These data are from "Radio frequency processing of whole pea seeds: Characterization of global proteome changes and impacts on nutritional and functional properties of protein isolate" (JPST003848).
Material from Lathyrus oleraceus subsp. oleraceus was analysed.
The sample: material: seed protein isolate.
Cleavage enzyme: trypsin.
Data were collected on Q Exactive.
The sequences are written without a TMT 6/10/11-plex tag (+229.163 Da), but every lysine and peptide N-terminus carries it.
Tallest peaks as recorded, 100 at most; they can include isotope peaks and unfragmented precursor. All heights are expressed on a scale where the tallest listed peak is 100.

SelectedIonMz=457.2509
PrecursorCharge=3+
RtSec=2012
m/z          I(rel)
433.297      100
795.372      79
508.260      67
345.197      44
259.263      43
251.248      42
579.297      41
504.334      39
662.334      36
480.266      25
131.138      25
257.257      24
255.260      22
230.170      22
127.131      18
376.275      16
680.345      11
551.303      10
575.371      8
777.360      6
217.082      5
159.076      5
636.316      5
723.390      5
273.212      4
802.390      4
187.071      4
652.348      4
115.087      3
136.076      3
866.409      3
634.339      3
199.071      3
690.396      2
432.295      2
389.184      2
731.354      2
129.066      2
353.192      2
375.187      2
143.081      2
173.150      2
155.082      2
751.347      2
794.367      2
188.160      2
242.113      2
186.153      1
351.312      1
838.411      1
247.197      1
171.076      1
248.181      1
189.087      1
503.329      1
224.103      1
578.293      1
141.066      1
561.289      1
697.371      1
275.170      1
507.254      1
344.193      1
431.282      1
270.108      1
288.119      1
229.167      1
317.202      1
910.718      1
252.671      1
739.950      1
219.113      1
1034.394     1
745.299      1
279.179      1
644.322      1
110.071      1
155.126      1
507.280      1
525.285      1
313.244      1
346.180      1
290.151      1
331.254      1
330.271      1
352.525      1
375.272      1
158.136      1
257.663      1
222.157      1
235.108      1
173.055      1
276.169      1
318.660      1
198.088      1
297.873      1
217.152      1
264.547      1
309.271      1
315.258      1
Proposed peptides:
1. DYATDAAGK, 99%
Elemental formula: C54[13C]8H98N12[15N]2O20
Backbone bonds with an ion: 8 of 8
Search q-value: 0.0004
Protein match: Uncharacterized protein (KIW84_040763, A0A9D5AKI1)
Protein's organism: Pisum sativum
Order not shown by the fragments: none
Interpreted peaks: 115.087: internal AA-28, 127.131: reporter ion, 129.066: internal AG, 131.138: reporter ion, 136.076: immonium Y, 143.081: internal AA, 159.076: internal DA-28, 187.071: internal DA, 189.087: internal TD-28, 199.071: internal TD-18, 217.082: internal TD, 217.152: y2^2, 230.170: tag ion, 235.108: internal YA, 252.671: y3^2, 270.108: internal ATD-18, 288.119: internal ATD, 317.202: a1, 345.197: b1, 376.275: y1, 433.297: y2, 480.266: a2, 504.334: y3, 508.260: b2, 551.303: a3, 561.289: b3-18, 575.371: y4, 579.297: b3, 652.348: a4, 662.334: b4-18, 680.345: b4, 690.396: y5, 777.360: b5-18, 795.372: b5, 838.411: a6, 866.409: b6